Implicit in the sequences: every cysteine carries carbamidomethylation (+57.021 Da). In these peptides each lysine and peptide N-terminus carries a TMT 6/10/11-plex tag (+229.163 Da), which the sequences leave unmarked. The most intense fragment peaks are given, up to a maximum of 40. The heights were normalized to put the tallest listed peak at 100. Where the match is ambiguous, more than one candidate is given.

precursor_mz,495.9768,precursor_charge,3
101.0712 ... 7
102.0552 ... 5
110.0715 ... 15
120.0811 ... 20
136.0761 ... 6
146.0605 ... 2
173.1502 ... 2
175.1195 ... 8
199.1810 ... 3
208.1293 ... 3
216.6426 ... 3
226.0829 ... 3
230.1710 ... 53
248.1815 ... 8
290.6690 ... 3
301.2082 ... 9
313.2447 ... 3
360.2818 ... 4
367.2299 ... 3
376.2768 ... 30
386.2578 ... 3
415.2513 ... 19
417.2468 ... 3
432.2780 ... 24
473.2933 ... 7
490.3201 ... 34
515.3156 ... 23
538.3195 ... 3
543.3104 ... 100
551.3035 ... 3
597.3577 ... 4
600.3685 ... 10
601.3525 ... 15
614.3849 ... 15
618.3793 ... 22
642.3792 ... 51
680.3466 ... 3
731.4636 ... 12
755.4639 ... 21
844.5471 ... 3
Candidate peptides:
  ANQVLLQNK (confidence 99%)
Calculated mass: 1484.9081 Da; Precursor error: +0.3 ppm; Share of listed intensity explained: 76%; Cleavages seen: 8 of 8; Organism: Homo sapiens; Residues whose order the peaks leave open: none
Ions assigned: 101.0712 -> imm Q, 230.1710 -> intact tag, 301.2082 -> b1, 376.2768 -> y1, 415.2513 -> b2, 473.2933 -> y2-17, 490.3201 -> y2, 515.3156 -> a3, 543.3104 -> b3, 600.3685 -> y3-18, 601.3525 -> y3-17, 614.3849 -> a4, 618.3793 -> y3, 642.3792 -> b4, 731.4636 -> y4, 755.4639 -> b5, 844.5471 -> y5

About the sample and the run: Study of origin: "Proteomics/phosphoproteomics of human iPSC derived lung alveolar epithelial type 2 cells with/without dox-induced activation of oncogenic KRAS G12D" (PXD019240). organism=Homo sapiens. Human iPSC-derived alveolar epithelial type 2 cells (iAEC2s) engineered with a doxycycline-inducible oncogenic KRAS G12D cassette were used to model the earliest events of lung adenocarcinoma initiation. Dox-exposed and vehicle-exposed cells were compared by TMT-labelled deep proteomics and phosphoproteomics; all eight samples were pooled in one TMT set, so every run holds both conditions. Proteolysis: trypsin. Instrument for these spectra: Q Exactive HF-X. Processing: isotope clusters collapsed and converted to charge 1; other peaks left as measured.